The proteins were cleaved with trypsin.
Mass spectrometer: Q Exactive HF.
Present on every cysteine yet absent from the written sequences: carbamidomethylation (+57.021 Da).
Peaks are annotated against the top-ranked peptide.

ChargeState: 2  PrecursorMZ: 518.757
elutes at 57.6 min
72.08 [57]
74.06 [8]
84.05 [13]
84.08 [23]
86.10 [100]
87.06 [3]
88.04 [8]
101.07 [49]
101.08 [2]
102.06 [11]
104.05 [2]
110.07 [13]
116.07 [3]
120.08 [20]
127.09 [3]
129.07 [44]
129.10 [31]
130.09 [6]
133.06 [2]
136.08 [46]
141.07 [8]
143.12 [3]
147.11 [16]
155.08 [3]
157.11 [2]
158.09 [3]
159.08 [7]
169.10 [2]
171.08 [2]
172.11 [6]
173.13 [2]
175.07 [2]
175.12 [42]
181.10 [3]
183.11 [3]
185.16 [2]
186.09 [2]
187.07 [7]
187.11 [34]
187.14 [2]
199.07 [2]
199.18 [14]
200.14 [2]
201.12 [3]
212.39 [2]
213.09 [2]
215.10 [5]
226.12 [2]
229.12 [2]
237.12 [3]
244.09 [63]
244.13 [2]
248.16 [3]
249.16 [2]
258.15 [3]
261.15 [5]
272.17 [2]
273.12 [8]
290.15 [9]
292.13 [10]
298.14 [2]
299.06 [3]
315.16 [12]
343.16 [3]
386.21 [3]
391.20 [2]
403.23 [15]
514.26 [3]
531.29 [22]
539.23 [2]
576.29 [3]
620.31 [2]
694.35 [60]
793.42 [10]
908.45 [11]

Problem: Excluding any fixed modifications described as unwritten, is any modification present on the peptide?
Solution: Nope.

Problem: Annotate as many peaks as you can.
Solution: y1 at 175.12, y2 at 290.15, y3 at 403.23, y4 at 531.29, y5 at 694.35, y6 at 793.42, y7 at 908.45, b2 at 129.07, b3 at 244.09, b4 at 343.16, y1-H2O at 157.11, y1-NH3 at 158.09, y2-NH3 at 273.12, y3-NH3 at 386.21, y4-NH3 at 514.26, a2 at 101.07, a4 at 315.16, int(AD-CO) at 159.08, int(AD) at 187.07, int(DV-CO) at 187.11, int(ID-CO) at 201.12, int(DV) at 215.10, int(ID) at 229.12, int(YQ) at 292.13, int(VYQ) at 391.20, V immonium at 72.08, Q-NH3 immonium at 84.05, L/I immonium at 86.10, D immonium at 88.04, Y immonium at 136.08

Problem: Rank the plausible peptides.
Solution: GADVYQIDR
Assignment confidence: high, 99%